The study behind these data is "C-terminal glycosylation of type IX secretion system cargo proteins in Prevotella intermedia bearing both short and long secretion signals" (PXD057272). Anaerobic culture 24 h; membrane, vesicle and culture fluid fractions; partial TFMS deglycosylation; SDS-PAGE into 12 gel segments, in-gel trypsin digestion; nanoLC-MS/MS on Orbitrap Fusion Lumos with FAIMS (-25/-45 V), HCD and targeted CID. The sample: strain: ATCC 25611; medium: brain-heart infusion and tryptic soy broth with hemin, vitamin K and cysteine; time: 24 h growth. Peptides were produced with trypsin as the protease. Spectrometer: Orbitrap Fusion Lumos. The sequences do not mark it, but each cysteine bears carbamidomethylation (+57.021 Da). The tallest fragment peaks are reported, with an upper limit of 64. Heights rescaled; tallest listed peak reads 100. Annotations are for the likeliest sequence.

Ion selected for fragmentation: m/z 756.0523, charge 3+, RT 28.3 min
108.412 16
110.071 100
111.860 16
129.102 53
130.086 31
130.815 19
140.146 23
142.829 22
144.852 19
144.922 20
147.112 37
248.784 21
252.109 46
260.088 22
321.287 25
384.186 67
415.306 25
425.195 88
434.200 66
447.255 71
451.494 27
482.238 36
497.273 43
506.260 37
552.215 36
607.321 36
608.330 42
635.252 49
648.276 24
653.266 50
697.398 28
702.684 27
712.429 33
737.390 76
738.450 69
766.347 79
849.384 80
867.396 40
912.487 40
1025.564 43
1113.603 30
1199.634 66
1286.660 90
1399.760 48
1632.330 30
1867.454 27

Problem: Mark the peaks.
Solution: 147.11: y(1), 447.26: y(4), 697.40: y(6), 912.49: y(8), 1025.56: y(9), 1199.63: y(11), 1286.66: y(12), 1399.76: y(13), 252.11: b(2), 552.22: b(5), 653.27: b(6), 766.35: b(7), 867.40: b(8), 434.20: b(8)²⁺, 129.10: y(1)-H2O, 130.09: y(1)-NH3, 635.25: b(6)-H2O, 849.38: b(8)-H2O, 425.20: b(8)-H2O²⁺, 110.07: imm. H

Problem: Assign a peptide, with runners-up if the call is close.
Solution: HNDNATITLSSSLNTHIGKDK [99%]